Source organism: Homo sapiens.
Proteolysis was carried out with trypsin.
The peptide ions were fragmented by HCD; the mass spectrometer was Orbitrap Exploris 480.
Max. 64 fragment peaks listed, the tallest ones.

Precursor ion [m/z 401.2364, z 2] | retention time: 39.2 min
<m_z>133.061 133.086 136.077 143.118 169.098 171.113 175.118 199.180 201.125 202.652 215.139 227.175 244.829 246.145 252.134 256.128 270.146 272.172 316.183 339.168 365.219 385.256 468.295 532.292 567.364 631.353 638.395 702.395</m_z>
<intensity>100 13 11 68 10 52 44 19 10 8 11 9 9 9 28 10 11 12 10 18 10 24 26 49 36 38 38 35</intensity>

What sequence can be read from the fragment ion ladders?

A precursor at m/z 401.2364 with charge 2+ means a neutral mass of 800.458 Da.

In the y series, reading runs from the C-terminus and begins at water plus a proton (19.018):
y1 175.118: +156.100 = R
y2 272.172: +97.054 = P
y3 385.256: +113.084 = L/I
y4 532.292: +147.036 = M(+15.99)
y5 631.353: +99.061 = V
y6 702.395: +71.042 = A
Step from the final y ion to the whole peptide (MH+): 99.07 = V

We match the spectrum to VAVM(ox)LPR, calculated mass 800.458 Da. The masses do not tell L from I, so that choice is not read from the ladders.

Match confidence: very strong
Labelled peaks:
- 175.12: y1 +R
- 272.17: y2 +P
- 385.26: y3 +L
- 532.29: y4 +M(ox)
- 631.35: y5 +V
- 316.18: y5^2
- 702.40: y6 +A
- 171.11: b2 +VA
- 468.30: y4-64
- 567.36: y5-64
- 638.40: y6-64
- 143.12: a2